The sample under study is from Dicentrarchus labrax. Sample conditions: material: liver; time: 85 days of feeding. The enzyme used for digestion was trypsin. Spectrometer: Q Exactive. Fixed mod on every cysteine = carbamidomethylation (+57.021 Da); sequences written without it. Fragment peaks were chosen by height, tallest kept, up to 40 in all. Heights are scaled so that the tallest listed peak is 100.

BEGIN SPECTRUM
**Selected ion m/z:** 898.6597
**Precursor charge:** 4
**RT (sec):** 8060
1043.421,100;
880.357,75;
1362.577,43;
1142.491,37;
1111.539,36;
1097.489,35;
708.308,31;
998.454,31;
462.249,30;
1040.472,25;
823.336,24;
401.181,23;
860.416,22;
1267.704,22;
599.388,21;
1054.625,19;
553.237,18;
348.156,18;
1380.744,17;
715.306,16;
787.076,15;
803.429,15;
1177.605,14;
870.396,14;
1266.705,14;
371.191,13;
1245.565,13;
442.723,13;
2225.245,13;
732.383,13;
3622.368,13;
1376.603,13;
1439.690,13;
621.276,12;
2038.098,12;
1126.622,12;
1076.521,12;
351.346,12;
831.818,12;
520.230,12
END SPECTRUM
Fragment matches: 520.230 = y4, 621.276 = y5 +T, 708.308 = y6 +S, 823.336 = y7 +D, 880.357 = y8 +G, 1043.421 = y9 +Y, 1142.491 = y10 +V, 1362.577 = y12 +GY, 870.396 = b9, 998.454 = b11 +AG, 1111.539 = b12 +I, 553.237 = b6-H2O, 348.156 = int PYS, 371.191 = int IEQ
ID: EAGQNALADAGIPYSAIEQACVGYVYGDSTCGQR [high, 90%]
Molecular formula: C151H231N43O55S2
Error: +1.5 ppm
Intensity explained: 51%
Taxon: Dicentrarchus labrax